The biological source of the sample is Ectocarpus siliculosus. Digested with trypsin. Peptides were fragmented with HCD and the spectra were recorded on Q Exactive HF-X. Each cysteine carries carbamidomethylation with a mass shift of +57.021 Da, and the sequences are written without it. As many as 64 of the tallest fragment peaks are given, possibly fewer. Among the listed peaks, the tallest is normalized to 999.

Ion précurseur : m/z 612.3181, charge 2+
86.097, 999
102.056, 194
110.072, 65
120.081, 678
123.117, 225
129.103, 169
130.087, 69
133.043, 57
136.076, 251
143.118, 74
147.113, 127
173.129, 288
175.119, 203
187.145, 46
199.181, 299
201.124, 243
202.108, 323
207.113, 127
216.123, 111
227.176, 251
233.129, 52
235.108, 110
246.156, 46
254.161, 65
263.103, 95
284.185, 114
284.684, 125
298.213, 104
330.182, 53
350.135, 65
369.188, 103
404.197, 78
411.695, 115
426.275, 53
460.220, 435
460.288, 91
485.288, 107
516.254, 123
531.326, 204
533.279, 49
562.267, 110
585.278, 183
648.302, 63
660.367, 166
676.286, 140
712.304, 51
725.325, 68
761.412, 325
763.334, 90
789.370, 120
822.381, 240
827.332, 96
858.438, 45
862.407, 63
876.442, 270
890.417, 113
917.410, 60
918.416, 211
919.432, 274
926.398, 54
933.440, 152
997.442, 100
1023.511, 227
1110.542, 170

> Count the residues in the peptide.
It contains 11 residues.

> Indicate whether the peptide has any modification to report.
No reportable modification.

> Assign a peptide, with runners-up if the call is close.
- LSFDTEATLAR, 99%

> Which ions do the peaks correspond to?
175.119 is y1+ | 246.156 is y2+ | 460.288 is y4+ | 531.326 is y5+ | 660.367 is y6+ | 761.412 is y7+ | 876.442 is y8+ | 1023.511 is y9+ | 1110.542 is y10+ | 201.124 is b2+ | 858.438 is y8-H2O+ | 330.182 is b3-H2O+ | 173.129 is a2+ | 350.135 is int SFD | 86.097 is imm(L/I) | 102.056 is imm(E) | 120.081 is imm(F)

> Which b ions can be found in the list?
b2.